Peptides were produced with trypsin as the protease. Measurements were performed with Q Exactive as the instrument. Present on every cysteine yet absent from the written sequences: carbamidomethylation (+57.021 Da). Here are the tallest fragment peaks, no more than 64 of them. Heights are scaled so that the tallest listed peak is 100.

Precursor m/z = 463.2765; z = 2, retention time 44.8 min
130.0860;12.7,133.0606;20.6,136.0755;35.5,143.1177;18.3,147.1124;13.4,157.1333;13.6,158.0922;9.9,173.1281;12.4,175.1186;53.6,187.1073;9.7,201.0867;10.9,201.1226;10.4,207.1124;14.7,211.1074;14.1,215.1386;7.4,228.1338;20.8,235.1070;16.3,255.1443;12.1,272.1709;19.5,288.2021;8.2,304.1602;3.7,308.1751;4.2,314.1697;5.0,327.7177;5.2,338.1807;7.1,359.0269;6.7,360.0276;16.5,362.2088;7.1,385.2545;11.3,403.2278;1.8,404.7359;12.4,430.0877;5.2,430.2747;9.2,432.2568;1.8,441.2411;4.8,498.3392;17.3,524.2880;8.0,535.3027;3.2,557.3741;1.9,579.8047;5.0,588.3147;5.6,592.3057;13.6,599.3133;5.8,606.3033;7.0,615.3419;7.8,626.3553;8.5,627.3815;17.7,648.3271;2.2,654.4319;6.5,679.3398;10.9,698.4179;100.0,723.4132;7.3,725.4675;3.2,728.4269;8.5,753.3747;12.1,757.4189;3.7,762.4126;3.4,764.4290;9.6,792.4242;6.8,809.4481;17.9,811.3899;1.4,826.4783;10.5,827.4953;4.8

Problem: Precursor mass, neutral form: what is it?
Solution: Mass (neutral) 924.538 Da, computed as (m/z − 1.00728) × 2.

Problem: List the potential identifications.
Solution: VQAELLPR [99%]

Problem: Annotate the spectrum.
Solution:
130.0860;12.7 unassigned,133.0606;20.6 unassigned,136.0755;35.5 unassigned,143.1177;18.3 unassigned,147.1124;13.4 unassigned,157.1333;13.6 unassigned,158.0922;9.9 y1-NH3,173.1281;12.4 unassigned,175.1186;53.6 y1,187.1073;9.7 unassigned,201.0867;10.9 internal-AE,201.1226;10.4 unassigned,207.1124;14.7 unassigned,211.1074;14.1 b2-NH3,215.1386;7.4 unassigned,228.1338;20.8 b2,235.1070;16.3 unassigned,255.1443;12.1 y2-NH3,272.1709;19.5 y2,288.2021;8.2 unassigned,304.1602;3.7 unassigned,308.1751;4.2 unassigned,314.1697;5.0 internal-AEL,327.7177;5.2 unassigned,338.1807;7.1 unassigned,359.0269;6.7 unassigned,360.0276;16.5 unassigned,362.2088;7.1 unassigned,385.2545;11.3 y3,403.2278;1.8 unassigned,404.7359;12.4 y7-H2O²⁺,430.0877;5.2 unassigned,430.2747;9.2 unassigned,432.2568;1.8 unassigned,441.2411;4.8 unassigned,498.3392;17.3 y4,524.2880;8.0 unassigned,535.3027;3.2 unassigned,557.3741;1.9 unassigned,579.8047;5.0 unassigned,588.3147;5.6 unassigned,592.3057;13.6 unassigned,599.3133;5.8 unassigned,606.3033;7.0 unassigned,615.3419;7.8 unassigned,626.3553;8.5 unassigned,627.3815;17.7 y5,648.3271;2.2 unassigned,654.4319;6.5 unassigned,679.3398;10.9 unassigned,698.4179;100.0 y6,723.4132;7.3 unassigned,725.4675;3.2 unassigned,728.4269;8.5 unassigned,753.3747;12.1 unassigned,757.4189;3.7 unassigned,762.4126;3.4 unassigned,764.4290;9.6 unassigned,792.4242;6.8 unassigned,809.4481;17.9 y7-NH3,811.3899;1.4 unassigned,826.4783;10.5 y7,827.4953;4.8 unassigned